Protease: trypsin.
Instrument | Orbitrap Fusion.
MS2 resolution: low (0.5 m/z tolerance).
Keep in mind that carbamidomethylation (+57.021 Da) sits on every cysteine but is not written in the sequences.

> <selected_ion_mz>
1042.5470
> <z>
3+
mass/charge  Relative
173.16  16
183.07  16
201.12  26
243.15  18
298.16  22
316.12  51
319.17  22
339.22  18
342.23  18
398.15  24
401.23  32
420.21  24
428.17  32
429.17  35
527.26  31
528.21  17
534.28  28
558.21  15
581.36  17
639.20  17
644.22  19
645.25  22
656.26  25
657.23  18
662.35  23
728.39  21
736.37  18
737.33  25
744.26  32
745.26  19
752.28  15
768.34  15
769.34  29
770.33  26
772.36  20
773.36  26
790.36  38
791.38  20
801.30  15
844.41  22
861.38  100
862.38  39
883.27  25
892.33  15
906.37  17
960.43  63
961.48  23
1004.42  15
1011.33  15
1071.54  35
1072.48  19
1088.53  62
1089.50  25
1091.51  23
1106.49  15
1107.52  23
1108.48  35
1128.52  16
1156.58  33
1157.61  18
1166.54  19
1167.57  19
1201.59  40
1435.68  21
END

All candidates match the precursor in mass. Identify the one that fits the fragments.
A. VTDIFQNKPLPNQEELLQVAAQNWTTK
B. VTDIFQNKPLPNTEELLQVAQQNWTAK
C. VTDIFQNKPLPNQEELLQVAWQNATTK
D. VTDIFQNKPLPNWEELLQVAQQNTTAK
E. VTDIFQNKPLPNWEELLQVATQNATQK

D (VTDIFQNKPLPNWEELLQVAQQNTTAK).

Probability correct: 99%
Labelled peaks: 319.17 y3 | 420.21 y4 | 534.28 y5 | 662.35 y6 | 790.36 y7 | 861.38 y8 | 960.43 y9 | 1088.53 y10 | 1201.59 y11 | 201.12 b2 | 316.12 b3 | 429.17 b4 | 1156.58 b10 | 906.37 b15^2 | 644.22 y6-18 | 645.25 y6-17 | 772.36 y7-18 | 773.36 y7-17 | 844.41 y8-17 | 1071.54 y10-17 | 183.07 b2-18 | 298.16 b3-18 | 558.21 b5-18 | 801.30 b7-17 | 768.34 b13-18^2 | 173.16 a2 | 401.23 a4 | 791.38 y7 isotope | 862.38 y8 isotope | 961.48 y9 isotope | 1072.48 y10-17 isotope | 1089.50 y10 isotope | 1157.61 b10 isotope